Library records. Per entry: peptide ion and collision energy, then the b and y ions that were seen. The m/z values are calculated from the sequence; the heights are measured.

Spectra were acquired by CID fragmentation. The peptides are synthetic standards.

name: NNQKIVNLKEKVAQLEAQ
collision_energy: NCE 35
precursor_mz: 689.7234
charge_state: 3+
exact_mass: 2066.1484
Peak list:
[218.114, 0.05] "y2"
[229.093, 0.01] "b2"
[347.156, 0.02] "y3"
[357.152, 0.03] "b3"
[406.225, 0.01] "b7^2"
[460.240, 0.03] "y4"
[462.767, 0.01] "b8^2"
[485.247, 0.02] "b4"
[572.322, 0.02] "y10^2"
[588.299, 0.05] "y5"
[591.336, 0.05] "b10^2"
[598.331, 0.06] "b5"
[655.383, 0.08] "b11^2"
[659.336, 0.04] "y6"
[697.399, 0.07] "b6"
[704.917, 0.03] "b12^2"
[735.420, 0.02] "y13^2"
[740.436, 0.16] "b13^2"
[758.404, 0.02] "y7"
[791.962, 0.06] "y14^2"
[804.465, 0.24] "b14^2"
[811.442, 0.06] "b7"
[856.009, 0.07] "y15^2"
[861.007, 0.33] "b15^2"
[886.499, 0.03] "y8"
[920.039, 0.06] "y16^2"
[924.526, 0.07] "b8"
[925.528, 0.81] "b16^2"
[961.047, 1.00] "b17^2"
[1015.542, 0.05] "y9"
[1052.621, 0.02] "b9"

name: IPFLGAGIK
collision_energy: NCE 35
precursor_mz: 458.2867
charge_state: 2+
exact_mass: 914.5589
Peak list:
[211.144, 0.04] "b2"
[353.218, 0.04] "y7^2"
[358.213, 0.03] "b3"
[401.745, 1.00] "y8^2"
[445.277, 0.07] "y5"
[558.361, 0.06] "y6"
[705.429, 0.17] "y7"
[802.482, 0.12] "y8"

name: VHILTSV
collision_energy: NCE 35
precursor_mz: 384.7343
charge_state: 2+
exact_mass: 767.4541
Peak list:
[118.086, 0.19] "y1"
[205.118, 0.44] "y2"
[237.135, 0.10] "b2"
[282.679, 0.01] "b5^2"
[306.166, 0.19] "y3"
[326.195, 0.07] "b6^2"
[335.200, 0.06] "y6^2"
[350.219, 0.11] "b3"
[419.250, 0.06] "y4"
[463.303, 0.25] "b4"
[532.334, 0.08] "y5"
[564.350, 0.55] "b5"
[651.382, 1.00] "b6"
[669.393, 0.03] "y6"

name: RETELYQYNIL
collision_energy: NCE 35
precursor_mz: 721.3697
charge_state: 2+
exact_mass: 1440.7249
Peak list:
[516.241, 0.02] "b4"
[522.292, 0.02] "y4"
[542.259, 0.02] "b8^2"
[599.280, 0.19] "b9^2"
[629.325, 0.06] "b5"
[650.351, 0.04] "y5"
[655.822, 1.00] "b10^2"
[792.389, 0.08] "b6"
[813.414, 0.03] "y6"
[920.447, 0.09] "b7"
[1083.510, 0.04] "b8"
[1197.553, 0.07] "b9"

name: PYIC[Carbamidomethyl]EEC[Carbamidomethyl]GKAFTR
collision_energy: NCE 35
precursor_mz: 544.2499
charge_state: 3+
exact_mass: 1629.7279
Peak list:
[261.123, 0.16] "b2"
[276.167, 0.01] "y2"
[374.207, 0.03] "b3"
[420.213, 0.06] "y7^2"
[423.235, 0.03] "y3"
[484.735, 0.04] "y8^2"
[494.272, 0.08] "y4"
[534.238, 0.04] "b4"
[622.367, 0.01] "y5"
[629.271, 0.44] "y10^2"
[663.281, 0.03] "b5"
[679.389, 0.02] "y6"
[685.813, 1.00] "y11^2"
[767.345, 0.39] "y12^2"
[792.323, 0.03] "b6"
[839.419, 0.02] "y7"
[1097.504, 0.02] "y9"

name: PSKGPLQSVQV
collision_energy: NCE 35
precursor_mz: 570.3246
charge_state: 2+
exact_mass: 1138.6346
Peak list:
[185.092, 0.03] "b2"
[246.145, 0.35] "y2"
[313.187, 0.22] "b3"
[345.213, 0.06] "y3"
[354.706, 0.04] "b7^2"
[370.208, 0.08] "b4"
[398.222, 0.04] "b8^2"
[432.245, 0.11] "y4"
[447.756, 0.10] "b9^2"
[467.261, 0.03] "b5"
[511.785, 0.68] "b10^2"
[521.798, 0.02] "y10^2"
[560.304, 0.20] "y5"
[580.345, 0.28] "b6"
[673.388, 0.03] "y6"
[708.404, 0.85] "b7"
[770.441, 0.09] "y7"
[795.436, 0.16] "b8"
[827.462, 0.20] "y8"
[894.504, 1.00] "b9"
[955.557, 0.11] "y9"
[1022.563, 0.03] "b10"
[1042.589, 0.08] "y10"

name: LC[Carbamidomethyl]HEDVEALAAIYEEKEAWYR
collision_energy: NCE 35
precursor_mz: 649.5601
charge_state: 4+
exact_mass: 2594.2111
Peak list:
[298.153, 0.01] "y4^2"
[338.182, 0.02] "y2"
[377.663, 0.02] "b6^2"
[442.184, 0.05] "b7^2"
[462.894, 0.02] "y10^3"
[477.703, 0.18] "b8^2"
[486.574, 0.02] "y11^3"
[491.243, 0.03] "y7^2"
[524.262, 0.10] "y3"
[534.245, 0.33] "b9^2"
[540.224, 0.02] "b4"
[547.947, 0.09] "y13^3"
[555.764, 0.08] "y8^2"
[569.763, 0.23] "b10^2"
[571.626, 0.03] "y14^3"
[595.299, 0.06] "y4"
[605.282, 0.26] "b11^2"
[614.640, 0.04] "y15^3"
[624.633, 0.07] "b16^3"
[637.296, 0.22] "y9^2"
[655.250, 0.01] "b5"
[661.824, 0.03] "b12^2"
[667.647, 0.05] "b17^3"
[686.006, 0.01] "y17^3"
[691.326, 0.05] "b18^3"
[693.838, 0.42] "y10^2"
[724.341, 0.06] "y5"
[729.357, 0.85] "y11^2"
[743.356, 0.03] "b13^2"
[753.353, 0.03] "b19^3"
[754.319, 0.05] "b6"
[764.875, 1.00] "y12^2"
[774.706, 0.03] "y19^3"
[807.877, 0.04] "b14^2"
[821.417, 0.26] "y13^2"
[828.050, 0.01] "y20^3"
[852.436, 0.21] "y6"
[856.936, 0.25] "y14^2"
[872.398, 0.04] "b15^2"
[883.361, 0.05] "b7"
[921.457, 0.08] "y15^2"
[936.446, 0.04] "b16^2"
[954.399, 0.15] "b8"
[1000.967, 0.07] "b17^2"
[1036.486, 0.03] "b18^2"
[1067.483, 0.04] "b9"

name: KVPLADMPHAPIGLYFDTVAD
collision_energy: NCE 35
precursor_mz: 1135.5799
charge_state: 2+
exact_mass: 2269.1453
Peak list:
[509.345, 0.03] "b5"
[624.372, 0.15] "b6"
[667.293, 0.02] "y6"
[720.905, 0.02] "b14^2"
[755.412, 0.10] "b7"
[802.437, 0.04] "b15^2"
[830.357, 0.04] "y7"
[852.465, 0.03] "b8"
[875.971, 0.05] "b16^2"
[881.411, 0.01] "y16^2"
[916.930, 0.02] "y17^2"
[933.485, 0.38] "b17^2"
[973.472, 0.01] "y18^2"
[984.008, 0.19] "b18^2"
[989.524, 0.16] "b9"
[1000.462, 0.03] "y9"
[1021.998, 0.66] "y19^2"
[1033.543, 1.00] "b19^2"
[1060.561, 0.67] "b10"
[1069.061, 0.82] "b20^2"
[1071.532, 0.08] "y20^2"
[1113.546, 0.03] "y10"
[1210.599, 0.31] "y11"
[1270.698, 0.11] "b12"
[1281.636, 0.08] "y12"
[1327.719, 0.02] "b13"
[1418.695, 0.08] "y13"
[1440.803, 0.12] "b14"
[1515.748, 0.21] "y14"
[1603.866, 0.08] "b15"
[1646.788, 0.17] "y15"
[1750.935, 0.02] "b16"
[1761.815, 0.05] "y16"
[1832.852, 0.03] "y17"
[1865.962, 0.02] "b17"

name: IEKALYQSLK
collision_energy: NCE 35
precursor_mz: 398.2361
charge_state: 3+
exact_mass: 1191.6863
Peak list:
[130.602, 0.01] "y2^2"
[147.113, 0.03] "y1"
[243.134, 0.09] "b2"
[278.179, 0.03] "b5^2"
[319.679, 0.07] "y5^2"
[347.229, 0.13] "y3"
[359.710, 0.06] "b6^2"
[376.221, 0.02] "y6^2"
[423.740, 0.04] "b7^2"
[442.266, 0.01] "b4"
[467.256, 0.08] "b8^2"
[475.287, 0.56] "y4"
[523.798, 0.01] "b9^2"
[540.308, 1.00] "y9^2"
[555.350, 0.04] "b5"
[638.351, 0.09] "y5"
[718.413, 0.01] "b6"
[751.435, 0.02] "y6"
[822.472, 0.05] "y7"

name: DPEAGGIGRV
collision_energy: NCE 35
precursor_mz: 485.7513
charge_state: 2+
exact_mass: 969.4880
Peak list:
[213.087, 0.16] "b2"
[274.187, 0.04] "y2"
[279.672, 0.02] "y6^2"
[331.209, 0.39] "y3"
[342.130, 0.37] "b3"
[379.711, 0.03] "y8^2"
[413.167, 0.50] "b4"
[427.212, 0.51] "b9^2"
[428.238, 0.19] "y9^2"
[444.293, 0.24] "y4"
[470.188, 0.19] "b5"
[501.314, 0.26] "y5"
[527.210, 0.07] "b6"
[558.336, 1.00] "y6"
[629.373, 0.43] "y7"
[640.294, 0.17] "b7"
[697.315, 0.03] "b8"
[758.416, 0.11] "y8"
[853.416, 0.04] "b9"

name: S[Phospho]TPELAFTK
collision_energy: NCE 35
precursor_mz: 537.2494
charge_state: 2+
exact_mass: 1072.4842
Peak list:
[248.160, 0.02] "y2"
[269.053, 0.02] "b2"
[395.229, 0.04] "y3"
[403.226, 0.16] "y7^2"
[466.266, 1.00] "y4"
[579.350, 0.01] "y5"
[608.233, 0.01] "b5"
[679.270, 0.01] "b6"
[805.445, 0.11] "y7"

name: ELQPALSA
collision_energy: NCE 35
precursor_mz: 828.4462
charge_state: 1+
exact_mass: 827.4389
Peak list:
[290.171, 0.02] "y3"
[361.208, 0.01] "y4"
[371.193, 0.03] "b3"
[458.261, 0.87] "y5"
[539.282, 0.08] "b5"
[586.320, 0.10] "y6"
[652.366, 1.00] "b6"
[739.398, 0.69] "b7"

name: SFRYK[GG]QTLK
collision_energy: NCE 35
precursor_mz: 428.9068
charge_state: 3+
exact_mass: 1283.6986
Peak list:
[147.113, 0.04] "y1"
[196.108, 0.02] "b3^2"
[235.108, 0.06] "b2"
[260.197, 0.03] "y2"
[277.640, 0.01] "b4^2"
[361.245, 0.08] "y3"
[366.224, 0.02] "y5^2"
[391.209, 0.50] "b3"
[398.709, 0.23] "b5^2"
[447.756, 0.10] "y6^2"
[462.738, 0.07] "b6^2"
[489.303, 0.14] "y4"
[513.262, 0.06] "b7^2"
[525.806, 1.00] "y7^2"
[554.272, 0.02] "b4"
[569.804, 0.16] "b8^2"
[599.341, 0.23] "y8^2"
[731.441, 0.02] "y5"